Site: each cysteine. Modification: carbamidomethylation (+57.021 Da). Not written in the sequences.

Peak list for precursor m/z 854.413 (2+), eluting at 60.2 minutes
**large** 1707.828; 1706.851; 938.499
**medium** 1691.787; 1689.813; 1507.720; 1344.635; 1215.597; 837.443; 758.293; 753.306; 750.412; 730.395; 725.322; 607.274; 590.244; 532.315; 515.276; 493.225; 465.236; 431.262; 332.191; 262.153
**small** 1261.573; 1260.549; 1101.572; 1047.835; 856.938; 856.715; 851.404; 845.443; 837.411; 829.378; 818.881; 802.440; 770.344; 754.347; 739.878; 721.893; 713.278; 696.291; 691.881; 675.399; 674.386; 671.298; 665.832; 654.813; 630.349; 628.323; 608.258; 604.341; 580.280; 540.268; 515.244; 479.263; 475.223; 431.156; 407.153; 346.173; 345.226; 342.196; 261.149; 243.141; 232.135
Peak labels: y3 at 332.19; b3-H2O at 346.17; internal-YEN at 407.15; y4 at 431.26; a4 at 465.24; b4-H2O at 475.22; b4 at 493.23; y5-NH3 at 515.28; y5 at 532.32; b5-NH3 at 590.24; b5 at 607.27; y7 at 750.41; b6-NH3 at 753.31; y13^2+ at 754.35; b6 at 770.34; y8 at 837.44; y9 at 938.50; y10 at 1101.57; y11 at 1215.60; b11-NH3 at 1260.55; y12 at 1344.64; y13 at 1507.72; parent at 1707.83
Match: ISYENYTSFATVANK (confidence 0.99)
Modified residues: none
Molecular formula: C77H114N18O26
Cleavages seen: 10 of 14
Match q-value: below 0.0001
Protein match: TonB-linked outer membrane protein, SusC/RagA family (SAMN05444388_102529, A0A1M5JH18)
Organism: Flavobacterium johnsoniae
Measured neutral mass: 1706.811 Da
Stretches of unproven order: I1-S2, F9-A10, A13-K15

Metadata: Material from Flavobacterium johnsoniae was analysed. The sample: medium: CYE medium. The proteins were cleaved with trypsin. The data come from timsTOF Pro.